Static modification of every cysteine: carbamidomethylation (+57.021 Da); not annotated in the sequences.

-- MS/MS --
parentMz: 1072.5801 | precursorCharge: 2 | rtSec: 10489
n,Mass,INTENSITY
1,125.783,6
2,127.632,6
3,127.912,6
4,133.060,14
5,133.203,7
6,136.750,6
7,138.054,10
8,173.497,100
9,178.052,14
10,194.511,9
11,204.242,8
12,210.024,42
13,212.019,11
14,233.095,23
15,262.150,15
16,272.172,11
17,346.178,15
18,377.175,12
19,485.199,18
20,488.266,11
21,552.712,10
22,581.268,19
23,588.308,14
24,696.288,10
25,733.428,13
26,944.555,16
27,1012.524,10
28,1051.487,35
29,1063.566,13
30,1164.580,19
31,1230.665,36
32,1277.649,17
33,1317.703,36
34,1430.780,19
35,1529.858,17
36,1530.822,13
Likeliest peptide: QASSGAIVLSPAMQAFISLPR
Match probability: 90%
PTMs: none; Calculated mass: 2143.1460 Da; Mass error: -0.1 ppm; From protein: Nck-associated protein 1-like (Nckap1l, Q8K1X4); Observed mass: 2143.146 Da
Peak labels:
272.172	y2
1230.665	y11
1317.703	y12
1430.780	y13
1529.858	y14
485.199	b6-NH3
1063.566	p-H2O 2+

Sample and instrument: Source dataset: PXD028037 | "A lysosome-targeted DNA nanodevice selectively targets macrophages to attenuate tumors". Sample: Mus musculus. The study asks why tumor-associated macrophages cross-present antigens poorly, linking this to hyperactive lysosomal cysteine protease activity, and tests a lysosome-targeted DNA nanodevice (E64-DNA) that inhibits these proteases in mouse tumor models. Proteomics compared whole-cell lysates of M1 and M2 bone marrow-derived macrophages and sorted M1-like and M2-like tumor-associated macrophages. Digestion: trypsin. Fragmentation by HCD; spectra measured on Orbitrap Fusion Lumos.